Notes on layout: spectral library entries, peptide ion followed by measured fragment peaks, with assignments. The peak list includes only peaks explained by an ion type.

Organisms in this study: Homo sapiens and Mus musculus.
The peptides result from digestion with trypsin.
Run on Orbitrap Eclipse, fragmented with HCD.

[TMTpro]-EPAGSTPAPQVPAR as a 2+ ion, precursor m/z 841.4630
add_peak(141.102, 0.04) <int. PA-28>
add_peak(158.092, 0.03) <y1-17>
add_peak(169.097, 0.06) <int. PA>
add_peak(175.119, 0.17) <y1>
add_peak(226.118, 0.27) <int. PQ>
add_peak(305.214, 0.09) <whole tag>
add_peak(325.187, 0.16) <int. PQV>
add_peak(326.182, 0.16) <y3-17>
add_peak(343.209, 0.17) <y3>
add_peak(394.208, 0.12) <int. PAPQ>
add_peak(406.262, 0.25) <a1>
add_peak(434.257, 0.63) <b1>
add_peak(442.276, 0.08) <y4>
add_peak(493.277, 0.12) <int. PAPQV>
add_peak(602.348, 0.03) <b3>
add_peak(650.361, 0.07) <y6-17>
add_peak(659.366, 0.05) <b4>
add_peak(667.388, 0.19) <y6>
add_peak(746.397, 0.04) <b5>
add_peak(818.449, 0.06) <y8-17>
add_peak(829.433, 0.05) <b6-18>
add_peak(835.478, 0.28) <y8>
add_peak(847.448, 0.08) <b6>
add_peak(936.525, 0.06) <y9>
add_peak(1015.537, 0.10) <b8>
add_peak(1023.560, 0.05) <y10>
add_peak(1080.579, 0.13) <y11>
add_peak(1151.614, 0.10) <y12>
add_peak(1230.657, 0.03) <y13-18>
add_peak(1231.647, 0.04) <y13-17>
add_peak(1248.668, 1.00) <y13>
Posterior probability: 99%

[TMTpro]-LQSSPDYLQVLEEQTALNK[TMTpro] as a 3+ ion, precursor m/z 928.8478
add_peak(136.076, 0.50) <immonium Y>
add_peak(213.087, 0.30) <int. PD>
add_peak(215.139, 0.06) <int. LE-28>
add_peak(228.134, 0.07) <int. QV>
add_peak(242.150, 0.09) <int. LQ>
add_peak(243.134, 0.10) <int. LE>
add_peak(305.215, 0.29) <whole tag>
add_peak(376.150, 0.22) <int. PDY>
add_peak(390.304, 0.06) <a1>
add_peak(418.299, 0.31) <b1>
add_peak(451.320, 0.48) <y1>
add_peak(489.235, 0.07) <int. PDYL>
add_peak(546.357, 0.32) <b2>
add_peak(565.363, 0.44) <y2>
add_peak(617.293, 0.06) <int. PDYLQ>
add_peak(633.389, 0.21) <b3>
add_peak(678.447, 0.25) <y3>
add_peak(692.426, 0.09) <a4>
add_peak(702.410, 0.18) <b4-18>
add_peak(720.421, 0.80) <b4>
add_peak(749.484, 0.19) <y4>
add_peak(817.473, 0.09) <b5>
add_peak(850.529, 0.10) <y5>
add_peak(932.500, 1.00) <b6>
add_peak(1067.568, 0.14) <y16-18(2+)>
add_peak(1095.563, 0.60) <b7>
add_peak(1208.647, 0.34) <b8>
add_peak(1336.705, 0.19) <b9>
add_peak(1435.770, 0.06) <b10>
Posterior probability: 99%

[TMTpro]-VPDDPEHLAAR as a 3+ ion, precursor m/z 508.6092
add_peak(158.092, 0.08) <y1-17>
add_peak(175.119, 0.29) <y1>
add_peak(185.092, 0.07) <int. PD-28>
add_peak(199.108, 0.11) <int. PE-28>
add_peak(213.087, 0.07) <int. PD>
add_peak(223.155, 0.12) <int. HL-28>
add_peak(227.103, 0.07) <int. PE>
add_peak(229.130, 0.08) <y2-17>
add_peak(246.156, 0.06) <y2>
add_peak(249.098, 0.09) <int. EH-18>
add_peak(251.150, 0.16) <int. HL>
add_peak(267.109, 0.07) <int. EH>
add_peak(284.172, 0.31) <y5(2+)>
add_peak(300.167, 0.05) <y3-17>
add_peak(305.215, 0.27) <whole tag>
add_peak(317.193, 0.36) <y3>
add_peak(322.187, 0.04) <int. HLA>
add_peak(328.114, 0.17) <int. PDD>
add_peak(339.688, 0.06) <y6-18(2+)>
add_peak(362.183, 0.04) <int. EHL-18>
add_peak(364.162, 0.09) <int. PEH>
add_peak(376.288, 0.33) <a1>
add_peak(380.193, 0.04) <int. EHL>
add_peak(397.220, 0.13) <y7(2+)>
add_peak(404.283, 1.00) <b1>
add_peak(413.251, 0.05) <y4-17>
add_peak(430.277, 0.63) <y4>
add_peak(548.282, 0.04) <int. PEHLA>
add_peak(550.310, 0.04) <y5-17>
add_peak(567.336, 0.65) <y5>
add_peak(616.363, 0.17) <b3>
add_peak(678.369, 0.08) <y6-18>
add_peak(696.379, 0.28) <y6>
add_peak(731.389, 0.50) <b4>
add_peak(775.421, 0.03) <y7-18>
add_peak(793.431, 0.48) <y7>
add_peak(908.457, 0.06) <y8>
add_peak(957.483, 0.07) <b6>
add_peak(1023.484, 0.04) <y9>
add_peak(1120.537, 0.14) <y10>
Posterior probability: 99%